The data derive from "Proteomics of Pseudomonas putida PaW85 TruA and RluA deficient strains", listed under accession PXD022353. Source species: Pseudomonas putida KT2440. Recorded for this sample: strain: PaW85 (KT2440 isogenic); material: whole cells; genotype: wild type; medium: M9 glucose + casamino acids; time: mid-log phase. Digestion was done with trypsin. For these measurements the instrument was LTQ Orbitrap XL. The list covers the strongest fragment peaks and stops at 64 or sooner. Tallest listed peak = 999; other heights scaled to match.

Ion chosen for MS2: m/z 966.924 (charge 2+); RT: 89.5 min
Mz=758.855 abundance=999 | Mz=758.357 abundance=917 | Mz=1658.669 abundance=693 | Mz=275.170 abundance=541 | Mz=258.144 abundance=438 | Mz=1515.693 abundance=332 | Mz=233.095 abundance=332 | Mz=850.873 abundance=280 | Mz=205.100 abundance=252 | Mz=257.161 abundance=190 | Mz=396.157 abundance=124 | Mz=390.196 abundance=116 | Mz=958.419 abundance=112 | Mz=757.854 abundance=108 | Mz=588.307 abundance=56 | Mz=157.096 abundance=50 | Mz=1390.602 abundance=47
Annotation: 275.170: y2, 390.196: y3, 1390.602: y12, 850.873: y14^2, 233.095: b2, 396.157: b3, 1658.669: b14, 257.161: y2-18, 258.144: y2-17, 758.357: y7-18, 205.100: a2
Peptide matches:
  TMYFNDDNRESGIDQK	90%
Modified residues: none
Formula: C80H121N23O31S
Calculated mass: 1931.8320 Da
Explained intensity: 70%
Bonds covered: 5 of 15
From protein: Outer-membrane porin E (oprE, Q88R99)
Position in protein: 36-51
Protein's organism: Pseudomonas putida
Observed mass: 1931.833 Da